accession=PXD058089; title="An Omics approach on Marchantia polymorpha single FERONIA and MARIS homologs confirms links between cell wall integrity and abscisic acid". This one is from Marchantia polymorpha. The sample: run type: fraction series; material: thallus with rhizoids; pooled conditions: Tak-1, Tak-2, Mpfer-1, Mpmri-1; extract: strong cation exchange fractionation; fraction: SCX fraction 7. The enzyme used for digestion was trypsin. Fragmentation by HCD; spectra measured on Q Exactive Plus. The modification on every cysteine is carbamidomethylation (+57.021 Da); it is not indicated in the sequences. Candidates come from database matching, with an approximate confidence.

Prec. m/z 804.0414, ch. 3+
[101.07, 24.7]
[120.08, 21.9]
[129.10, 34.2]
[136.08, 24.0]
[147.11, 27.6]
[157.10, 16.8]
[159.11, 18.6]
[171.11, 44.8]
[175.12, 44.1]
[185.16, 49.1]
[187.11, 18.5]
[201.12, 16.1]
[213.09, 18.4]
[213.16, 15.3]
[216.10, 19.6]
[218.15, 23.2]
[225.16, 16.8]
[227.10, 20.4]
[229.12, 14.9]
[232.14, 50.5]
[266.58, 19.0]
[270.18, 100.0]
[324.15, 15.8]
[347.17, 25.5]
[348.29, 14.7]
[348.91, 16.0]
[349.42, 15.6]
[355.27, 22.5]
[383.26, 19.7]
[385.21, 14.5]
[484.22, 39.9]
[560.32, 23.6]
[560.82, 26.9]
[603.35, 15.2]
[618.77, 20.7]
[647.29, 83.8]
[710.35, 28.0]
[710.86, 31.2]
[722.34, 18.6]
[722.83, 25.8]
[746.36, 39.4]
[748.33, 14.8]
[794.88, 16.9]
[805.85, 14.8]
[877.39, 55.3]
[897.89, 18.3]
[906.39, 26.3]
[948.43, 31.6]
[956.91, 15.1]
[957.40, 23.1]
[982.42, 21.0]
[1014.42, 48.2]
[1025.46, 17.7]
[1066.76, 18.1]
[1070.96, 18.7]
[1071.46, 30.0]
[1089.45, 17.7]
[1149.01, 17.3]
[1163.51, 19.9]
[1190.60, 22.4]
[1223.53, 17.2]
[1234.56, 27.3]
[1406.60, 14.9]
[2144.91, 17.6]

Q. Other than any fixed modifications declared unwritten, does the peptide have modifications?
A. Yes, as follows: oxidation on M10.

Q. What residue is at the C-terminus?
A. Arginine (R).

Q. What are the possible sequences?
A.
1. LGVLDTSNGM[Oxidation]ATANTAMVYHDGR (0.99)

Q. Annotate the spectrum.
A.
- b3+, 270.18
- y5+, 647.29
- y7+, 877.39
- y2+, 232.14
- internal-VL-CO, 185.16
- y19++, 1014.42
- b2+, 171.11
- y1+, 175.12
- y4+, 484.22
- y6+, 746.36
- internal-GV-CO, 129.10
- y8+, 948.43
- y20++ isotope, 1071.46
- y11+, 1234.56
- y17++, 906.39
- y3+, 347.17
- Imm-Y, 136.08
- a4+, 355.27
- y19-CH4SO++, 982.42
- y10+, 1163.51
- b4+, 383.26
- internal-NT, 216.10
- y20++, 1070.96
- y17-NH3++, 897.89
- y22++, 1149.01
- internal-GV, 157.10
- internal-LD-CO, 201.12
- y5++, 324.15
- internal-VL, 213.16
- y18++, 956.91
- internal-LD, 229.12
- y15++, 805.85
- internal-GVLD, 385.21

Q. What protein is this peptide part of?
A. carotenoid 9,10-dioxygenase (AXG93_4875s1080, A0A176WMU8), residues 242 to 264 (other genes whose proteins hold it: 1).

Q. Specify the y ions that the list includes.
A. y1, y2, y3, y4, y5, y6, y7, y8, y10, y11, y15, y17, y18, y19, y20 and y22.

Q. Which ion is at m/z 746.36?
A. m/z 746.36 represents y6+, namely the last 6 residues (VYHDGR), charge 1+.